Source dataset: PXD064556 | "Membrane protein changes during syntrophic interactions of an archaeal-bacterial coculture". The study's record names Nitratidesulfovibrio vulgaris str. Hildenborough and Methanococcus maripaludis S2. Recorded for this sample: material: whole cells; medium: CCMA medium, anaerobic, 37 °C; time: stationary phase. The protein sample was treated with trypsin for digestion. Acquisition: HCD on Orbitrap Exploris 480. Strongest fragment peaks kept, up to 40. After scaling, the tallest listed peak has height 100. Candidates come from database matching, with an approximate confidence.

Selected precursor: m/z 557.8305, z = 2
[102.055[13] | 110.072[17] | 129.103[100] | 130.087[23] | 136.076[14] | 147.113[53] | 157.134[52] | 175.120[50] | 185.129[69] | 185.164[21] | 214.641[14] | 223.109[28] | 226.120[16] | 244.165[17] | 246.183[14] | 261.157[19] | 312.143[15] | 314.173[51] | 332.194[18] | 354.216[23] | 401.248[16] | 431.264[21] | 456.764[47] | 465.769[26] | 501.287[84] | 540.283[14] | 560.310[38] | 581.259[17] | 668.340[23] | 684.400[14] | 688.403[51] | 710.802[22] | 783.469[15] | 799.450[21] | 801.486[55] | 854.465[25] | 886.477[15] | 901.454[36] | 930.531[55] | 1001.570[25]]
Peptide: LAELKEVANK (0.99)
Mods: none; Elemental formula: C49H87N13O16; Theoretical neutral mass: 1113.6394 Da; Error: +6.3 ppm; Matched intensity: 68%; Bonds covered: 9 of 9; Organism: Methanococcus maripaludis; Measured neutral mass: 1113.646 Da; Residues the ladder does not order: none
Marked peaks:
- y1, 147.113
- y2, 261.157
- y3, 332.194
- y4, 431.264
- y5, 560.310
- y6, 688.403
- y7, 801.486
- y7^2, 401.248
- y8, 930.531
- y8^2, 465.769
- y9, 1001.570
- y9^2, 501.287
- b2, 185.129
- b3, 314.173
- b6, 684.400
- b7, 783.469
- y1-H2O, 129.103
- y1-NH3, 130.087
- y8-H2O^2, 456.764
- a2, 157.134
- immonium E, 102.055